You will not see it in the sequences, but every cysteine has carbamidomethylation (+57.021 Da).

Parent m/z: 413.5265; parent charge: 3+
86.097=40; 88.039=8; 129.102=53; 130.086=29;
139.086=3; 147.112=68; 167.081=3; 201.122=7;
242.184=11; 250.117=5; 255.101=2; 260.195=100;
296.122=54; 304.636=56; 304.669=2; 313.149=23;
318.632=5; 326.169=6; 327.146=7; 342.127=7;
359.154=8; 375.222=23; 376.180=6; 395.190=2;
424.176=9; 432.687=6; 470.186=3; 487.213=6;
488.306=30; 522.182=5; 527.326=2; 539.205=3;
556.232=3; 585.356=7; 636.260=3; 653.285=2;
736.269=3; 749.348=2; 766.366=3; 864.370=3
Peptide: KDDQS[Phospho]PLDIK
Match probability: 99%
Alternatives: none
Modified residues: phosphorylation on S5 | Calculated mass: 1237.5591 Da | Cleavages seen: 7 of 9 | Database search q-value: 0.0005 | Protein match: Microtubule-associated protein 2 (Map2, P15146) | Position in protein: 1047-1056 | Taxon: Rattus norvegicus | Observed mass: 1237.558 Da | Residues whose order the peaks leave open: K1-D3
Explained peaks: 86.097 (imm. L/I), 88.039 (imm. D), 129.102 (y1-H2O), 130.086 (y1-NH3), 147.112 (y1), 242.184 (y2-H2O), 260.195 (y2), 326.169 (internal-PLD), 327.146 (b6-H3PO4++), 342.127 (b3-NH3), 359.154 (b3), 375.222 (y3), 470.186 (b4-NH3), 487.213 (b4), 488.306 (y4), 556.232 (b5-H3PO4), 585.356 (y5), 653.285 (b6-H3PO4), 766.366 (b7-H3PO4)

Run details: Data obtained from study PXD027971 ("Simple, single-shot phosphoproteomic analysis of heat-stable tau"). Species listed for the study: Macaca mulatta and Rattus norvegicus. Digestion enzyme: trypsin. These spectra were measured on Q Exactive.